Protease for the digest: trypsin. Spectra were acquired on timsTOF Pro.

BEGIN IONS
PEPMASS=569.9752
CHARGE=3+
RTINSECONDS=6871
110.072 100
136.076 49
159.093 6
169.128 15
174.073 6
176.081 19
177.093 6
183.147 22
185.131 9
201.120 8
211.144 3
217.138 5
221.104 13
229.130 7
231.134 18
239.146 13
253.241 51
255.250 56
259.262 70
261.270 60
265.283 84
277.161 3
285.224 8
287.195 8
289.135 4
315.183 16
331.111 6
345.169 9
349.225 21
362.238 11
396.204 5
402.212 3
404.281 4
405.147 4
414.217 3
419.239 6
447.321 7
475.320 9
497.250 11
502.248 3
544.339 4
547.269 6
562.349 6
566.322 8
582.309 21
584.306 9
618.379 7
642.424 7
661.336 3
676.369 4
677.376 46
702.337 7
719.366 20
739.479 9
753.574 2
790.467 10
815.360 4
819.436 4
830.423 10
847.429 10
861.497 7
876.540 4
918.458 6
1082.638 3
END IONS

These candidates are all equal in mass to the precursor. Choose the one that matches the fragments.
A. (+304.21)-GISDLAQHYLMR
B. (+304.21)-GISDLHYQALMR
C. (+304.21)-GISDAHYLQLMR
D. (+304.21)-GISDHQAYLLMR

(A)
The matched b and y ions number 11 for A, 7 for B, 5 for C and 5 for D.

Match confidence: high, 99%
Fragment assignments: 419.239 y3 +LMR; 582.309 y4 +Y; 719.366 y5 +H; 847.429 y6 +Q; 918.458 y7 +A; 362.238 b1 +(+304.21)-G; 475.320 b2 +I; 562.349 b3 +S; 677.376 b4 +D; 790.467 b5 +L; 861.497 b6 +A; 289.135 y2-NH3; 402.212 y3-NH3; 702.337 y5-NH3; 544.339 b3-H2O; 447.321 a2; 414.217 internal HYL; 110.072 imm. H; 136.076 imm. Y